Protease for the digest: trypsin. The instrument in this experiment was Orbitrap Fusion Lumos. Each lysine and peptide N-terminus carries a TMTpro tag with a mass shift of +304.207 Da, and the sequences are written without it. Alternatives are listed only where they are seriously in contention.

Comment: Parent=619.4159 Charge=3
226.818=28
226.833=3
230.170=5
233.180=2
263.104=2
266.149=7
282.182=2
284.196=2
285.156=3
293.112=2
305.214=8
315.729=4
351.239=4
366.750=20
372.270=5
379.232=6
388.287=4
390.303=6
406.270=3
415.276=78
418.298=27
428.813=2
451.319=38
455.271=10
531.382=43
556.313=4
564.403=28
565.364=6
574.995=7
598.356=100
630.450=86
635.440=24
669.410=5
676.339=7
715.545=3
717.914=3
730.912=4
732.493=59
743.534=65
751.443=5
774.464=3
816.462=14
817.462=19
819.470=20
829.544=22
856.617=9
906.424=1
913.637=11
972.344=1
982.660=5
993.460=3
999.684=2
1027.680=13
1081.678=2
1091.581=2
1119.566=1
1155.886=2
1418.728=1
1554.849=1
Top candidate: LLVILGNPPALK, probability 0.90
Modified residues: only the fixed ones; Formula: C76[13C]14H156N16[15N]4O20; Calculated monoisotopic mass: 1855.2156 Da; Error: +5.5 ppm; Intensity explained: 66%; Observed mass: 1855.226 Da
Marked peaks: 630.450 is b3; 415.276 is y5(2+); 743.534 is b4; 732.493 is y4; 531.382 is b2; 451.319 is y1; 564.403 is y2; 418.298 is b1; 635.440 is y3; 829.544 is y5; 366.750 is y4(2+); 1027.680 is b7; 913.637 is b6; 856.617 is b5; 305.214 is tag ion; 266.149 is internal PPA; 379.232 is internal PPAL; 390.303 is a1; 285.156 is internal LGN; 999.684 is a7; 282.182 is internal PAL; 284.196 is internal ILG